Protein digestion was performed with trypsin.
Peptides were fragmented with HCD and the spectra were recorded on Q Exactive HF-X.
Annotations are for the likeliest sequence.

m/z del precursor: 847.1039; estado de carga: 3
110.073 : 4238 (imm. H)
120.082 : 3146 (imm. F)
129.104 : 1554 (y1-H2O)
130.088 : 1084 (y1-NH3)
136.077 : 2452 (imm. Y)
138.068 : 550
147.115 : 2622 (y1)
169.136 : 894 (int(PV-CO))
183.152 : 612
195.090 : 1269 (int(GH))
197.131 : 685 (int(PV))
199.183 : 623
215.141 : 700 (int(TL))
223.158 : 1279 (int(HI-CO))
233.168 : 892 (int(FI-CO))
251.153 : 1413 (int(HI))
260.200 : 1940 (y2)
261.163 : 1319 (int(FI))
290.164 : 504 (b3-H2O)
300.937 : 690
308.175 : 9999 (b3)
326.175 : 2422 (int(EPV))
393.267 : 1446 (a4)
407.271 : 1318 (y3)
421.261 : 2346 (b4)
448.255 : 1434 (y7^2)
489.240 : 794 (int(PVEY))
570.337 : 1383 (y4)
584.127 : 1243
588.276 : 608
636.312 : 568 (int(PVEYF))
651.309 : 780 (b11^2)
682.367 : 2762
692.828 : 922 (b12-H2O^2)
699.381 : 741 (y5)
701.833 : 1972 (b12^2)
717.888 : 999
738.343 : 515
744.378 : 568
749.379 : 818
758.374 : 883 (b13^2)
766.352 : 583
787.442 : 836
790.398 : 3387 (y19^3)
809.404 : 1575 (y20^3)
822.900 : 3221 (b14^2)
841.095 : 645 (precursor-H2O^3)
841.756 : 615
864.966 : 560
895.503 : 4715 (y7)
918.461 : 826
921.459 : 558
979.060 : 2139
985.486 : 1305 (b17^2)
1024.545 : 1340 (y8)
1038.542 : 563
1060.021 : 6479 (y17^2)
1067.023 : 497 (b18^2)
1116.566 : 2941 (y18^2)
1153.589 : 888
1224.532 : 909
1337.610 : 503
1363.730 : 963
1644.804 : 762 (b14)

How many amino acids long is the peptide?
21 amino acid residues.

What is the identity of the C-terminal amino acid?
That is lysine (K).

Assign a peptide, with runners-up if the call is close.
* IGHIGMYRDEETLEPVEYFIK [99%]